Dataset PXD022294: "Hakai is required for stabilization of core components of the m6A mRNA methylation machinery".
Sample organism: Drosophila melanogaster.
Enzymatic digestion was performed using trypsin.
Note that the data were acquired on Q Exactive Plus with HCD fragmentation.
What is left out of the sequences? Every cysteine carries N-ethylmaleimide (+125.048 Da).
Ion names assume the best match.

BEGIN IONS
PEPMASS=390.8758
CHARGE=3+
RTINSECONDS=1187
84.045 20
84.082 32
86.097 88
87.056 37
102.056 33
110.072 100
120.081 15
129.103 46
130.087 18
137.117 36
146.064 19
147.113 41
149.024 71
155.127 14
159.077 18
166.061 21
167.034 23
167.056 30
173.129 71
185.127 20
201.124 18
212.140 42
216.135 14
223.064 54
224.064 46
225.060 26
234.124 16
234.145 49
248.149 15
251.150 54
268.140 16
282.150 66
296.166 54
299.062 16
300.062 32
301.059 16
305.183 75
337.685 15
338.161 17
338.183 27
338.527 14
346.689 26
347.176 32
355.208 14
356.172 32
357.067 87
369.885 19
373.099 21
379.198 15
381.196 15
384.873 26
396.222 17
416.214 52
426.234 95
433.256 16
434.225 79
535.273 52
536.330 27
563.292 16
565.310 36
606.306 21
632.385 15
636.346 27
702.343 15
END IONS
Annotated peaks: 147.113: y1 +K; 234.145: y2 +S; 305.183: y3 +A; 434.225: y4 +Q(deam); 535.273: y5 +T; 268.140: y5++; 606.306: y6 +A; 251.150: b2 +IH; 338.183: b3 +S; 565.310: b5 +IN; 636.346: b6 +A; 129.103: y1-H2O; 130.087: y1-NH3; 216.135: y2-H2O; 416.214: y4-H2O; 702.343: y7-H2O; 433.256: b4-H2O; 384.873: precursor-H2O+++; 84.082: imm K-NH3; 86.097: imm L/I; 87.056: imm N; 110.072: imm H
Suggested sequence: IHSINATQ(deam)ASK (confidence 99%)
Modified residues: deamidation on Q8; Formula: C49H83N15O18; Calculated mass: 1169.6041 Da; Precursor error: +1.3 ppm; Explained intensity: 42%; Backbone bonds with an ion: 8 of 10; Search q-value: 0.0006; Source protein: transketolase (Tkt, Q9VHN7); Position in protein: 23-33; Precursor neutral mass: 1169.606 Da